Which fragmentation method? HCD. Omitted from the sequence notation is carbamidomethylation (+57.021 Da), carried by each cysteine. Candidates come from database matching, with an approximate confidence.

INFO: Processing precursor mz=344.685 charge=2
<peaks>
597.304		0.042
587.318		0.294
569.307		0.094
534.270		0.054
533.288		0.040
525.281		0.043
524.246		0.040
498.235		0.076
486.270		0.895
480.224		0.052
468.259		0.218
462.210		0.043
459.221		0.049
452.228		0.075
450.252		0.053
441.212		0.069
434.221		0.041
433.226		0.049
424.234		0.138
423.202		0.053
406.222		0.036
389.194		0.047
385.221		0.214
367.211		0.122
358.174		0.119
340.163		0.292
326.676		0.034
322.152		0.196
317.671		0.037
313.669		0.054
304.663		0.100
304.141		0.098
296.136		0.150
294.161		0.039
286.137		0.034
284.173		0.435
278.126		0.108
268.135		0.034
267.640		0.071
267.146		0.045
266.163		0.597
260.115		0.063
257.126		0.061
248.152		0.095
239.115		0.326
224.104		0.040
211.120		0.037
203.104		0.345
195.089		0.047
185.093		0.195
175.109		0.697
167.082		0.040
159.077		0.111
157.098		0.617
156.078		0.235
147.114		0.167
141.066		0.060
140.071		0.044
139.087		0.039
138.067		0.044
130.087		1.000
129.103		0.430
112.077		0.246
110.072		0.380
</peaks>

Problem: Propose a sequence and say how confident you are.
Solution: TTTTHK
Assignment confidence: near certain

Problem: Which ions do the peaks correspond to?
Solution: 110.072 imm H, 129.103 y1-18, 130.087 y1-17, 147.114 y1, 175.109 a2, 185.093 b2-18, 203.104 b2, 211.120 internal TH-28, 239.115 internal TH, 266.163 y2-18, 267.146 y2-17, 284.173 y2, 294.161 y5^2+, 322.152 internal TTH-18, 340.163 internal TTH, 367.211 y3-18, 385.221 y3, 441.212 internal TTTH, 468.259 y4-18, 486.270 y4, 524.246 b5-18, 569.307 y5-18, 587.318 y5

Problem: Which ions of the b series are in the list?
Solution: b2.

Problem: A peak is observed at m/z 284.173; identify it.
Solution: m/z 284.173 is labelled y2, which refers to the last 2 residues (HK), charge 1+.

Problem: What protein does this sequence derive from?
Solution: Serine hydroxymethyltransferase, cytosolic (SHMT1, P34896), residues 252 to 257; number of other genes with the same peptide: 1.

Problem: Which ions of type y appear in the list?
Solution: y1, y2, y3, y4 and y5.